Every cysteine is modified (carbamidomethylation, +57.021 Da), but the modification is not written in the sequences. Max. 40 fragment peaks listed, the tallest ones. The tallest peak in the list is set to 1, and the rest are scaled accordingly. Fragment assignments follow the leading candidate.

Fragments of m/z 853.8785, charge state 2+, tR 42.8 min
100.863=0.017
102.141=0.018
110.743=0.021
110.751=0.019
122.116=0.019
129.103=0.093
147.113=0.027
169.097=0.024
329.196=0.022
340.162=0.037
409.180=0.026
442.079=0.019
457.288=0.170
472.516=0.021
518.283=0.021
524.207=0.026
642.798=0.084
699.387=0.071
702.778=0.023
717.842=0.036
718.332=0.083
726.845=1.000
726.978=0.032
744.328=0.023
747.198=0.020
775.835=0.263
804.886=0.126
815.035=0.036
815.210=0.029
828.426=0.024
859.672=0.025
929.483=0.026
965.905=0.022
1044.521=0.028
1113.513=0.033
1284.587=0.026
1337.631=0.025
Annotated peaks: 147.11 -> y1; 457.29 -> y4; 699.39 -> y7; 828.43 -> y8; 929.48 -> y9; 1044.52 -> y10; 775.84 -> y15++; 1113.51 -> y11-H3PO4; 1284.59 -> y13-H3PO4; 642.80 -> y13-H3PO4++; 726.85 -> y15-H3PO4++; 129.10 -> a2; 804.89 -> p-H3PO4++; 169.10 -> internal-PA; 340.16 -> internal-PAGN
Assignment: GVPAGNS(+79.97)DTEGGQPGRK
Reliability: near certain, 99%
Mods: phosphorylation on S7
Share of listed intensity explained: 78%
Stretches of unproven order: G1-V2, P3-S7, G11-Q13, P14-R16

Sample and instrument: Material from Homo sapiens was analysed. Sample details: health: multiple myeloma; strain: MM.1S; extract: phosphopeptide enrichment (Fe3+-IMAC). Digested with trypsin. Acquisition: HCD on Q Exactive Plus.